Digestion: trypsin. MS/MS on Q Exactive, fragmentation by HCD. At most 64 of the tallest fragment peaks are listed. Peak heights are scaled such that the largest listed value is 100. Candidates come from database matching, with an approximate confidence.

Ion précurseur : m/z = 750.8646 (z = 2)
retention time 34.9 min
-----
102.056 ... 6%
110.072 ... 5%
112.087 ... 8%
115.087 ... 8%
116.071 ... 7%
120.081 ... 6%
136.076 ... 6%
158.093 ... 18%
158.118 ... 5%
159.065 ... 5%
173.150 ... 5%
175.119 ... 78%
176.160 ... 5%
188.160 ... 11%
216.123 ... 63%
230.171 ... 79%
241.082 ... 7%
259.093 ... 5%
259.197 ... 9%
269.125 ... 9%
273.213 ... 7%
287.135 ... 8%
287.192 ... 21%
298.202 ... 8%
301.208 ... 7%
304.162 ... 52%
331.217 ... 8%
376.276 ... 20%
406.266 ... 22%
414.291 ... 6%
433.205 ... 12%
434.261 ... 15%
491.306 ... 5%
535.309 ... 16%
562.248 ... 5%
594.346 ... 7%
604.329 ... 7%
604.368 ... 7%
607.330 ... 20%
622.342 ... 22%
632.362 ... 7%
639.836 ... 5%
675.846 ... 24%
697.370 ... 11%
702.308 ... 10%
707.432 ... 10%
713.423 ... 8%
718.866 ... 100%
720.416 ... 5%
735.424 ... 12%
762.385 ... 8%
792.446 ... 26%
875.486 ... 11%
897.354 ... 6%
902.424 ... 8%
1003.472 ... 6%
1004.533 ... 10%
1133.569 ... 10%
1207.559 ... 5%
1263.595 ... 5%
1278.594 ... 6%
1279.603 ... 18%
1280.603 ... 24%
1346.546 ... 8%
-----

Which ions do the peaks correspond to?
175.12 is y1+ +R | 304.16 is y2+ +E | 433.21 is y3+ +E | 562.25 is y4+ +E | 287.19 is b1+ +[TMT6plex]-G | 434.26 is b2+ +F | 535.31 is b3+ +T | 622.34 is b4+ +S | 735.42 is b5+ +L | 792.45 is b6+ +G | 158.09 is y1-NH3+ | 287.14 is y2-NH3+ | 702.31 is y6-CH4SO+ | 902.42 is y8-CH4SO+ | 1003.47 is y9-CH4SO+ | 604.33 is b4-H2O+ | 875.49 is b7-CH4SO+ | 1004.53 is b8-CH4SO+ | 1133.57 is b9-CH4SO+ | 259.20 is a1+ | 406.27 is a2+ | 594.35 is a4+ | 707.43 is a5+ | 718.87 is precursor-CH4SO++ | 102.06 is immonium E | 112.09 is immonium R-NH3 | 120.08 is immonium F | 230.17 is whole tag

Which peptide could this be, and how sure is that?
1) [TMT6plex]-GFTSLGM[Oxidation]EEER (confidence 99%)

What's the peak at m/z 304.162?
You are looking at y2+ at m/z 304.162, which corresponds to the last 2 residues (ER), charge 1+.

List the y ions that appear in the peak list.
y1, y2, y3 and y4.

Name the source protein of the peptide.
Conserved oligomeric Golgi complex subunit 3 (Cog3, Q8CI04), residues 83 to 93.